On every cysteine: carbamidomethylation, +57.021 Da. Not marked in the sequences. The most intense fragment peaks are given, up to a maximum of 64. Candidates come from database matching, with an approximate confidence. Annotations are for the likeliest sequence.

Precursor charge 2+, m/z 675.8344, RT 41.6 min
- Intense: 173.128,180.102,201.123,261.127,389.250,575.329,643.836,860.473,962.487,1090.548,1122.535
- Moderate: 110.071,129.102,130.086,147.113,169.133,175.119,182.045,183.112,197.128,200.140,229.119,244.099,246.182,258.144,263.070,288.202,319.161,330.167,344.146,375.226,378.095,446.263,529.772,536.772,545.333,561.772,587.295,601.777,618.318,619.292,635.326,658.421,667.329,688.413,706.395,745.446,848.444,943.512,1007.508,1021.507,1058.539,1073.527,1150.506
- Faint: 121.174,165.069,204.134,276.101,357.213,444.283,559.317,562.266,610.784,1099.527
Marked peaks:
* 175.12 = y1
* 288.20 = y2
* 389.25 = y3
* 575.33 = y4
* 688.41 = y5
* 848.44 = y6
* 962.49 = y7
* 1090.55 = y8
* 619.29 = y9^2
* 261.13 = b2
* 1073.53 = y8-NH3
* 536.77 = y8-H2O^2
* 587.30 = y9-CH4SO^2
* 610.78 = y9-NH3^2
* 197.13 = b2-CH4SO
* 643.84 = precursor-CH4SO^2
* 667.33 = precursor-NH3^2
Top candidate: LM(ox)QNCLWTLR, 0.99
Chemical formula: C58H95N17O16S2
Monoisotopic mass: 1349.6584 Da
Precursor error: -3.1 ppm
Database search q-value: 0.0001
Residues the ladder does not order: none

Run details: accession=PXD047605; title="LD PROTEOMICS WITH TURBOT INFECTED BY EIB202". The sample was prepared from Scophthalmus maximus. The sample: material: liver lipid droplets; time: 48 hours post-injection; treatment: PBS injection (control). Enzyme used for proteolysis: trypsin. These are HCD spectra acquired on Q Exactive HF.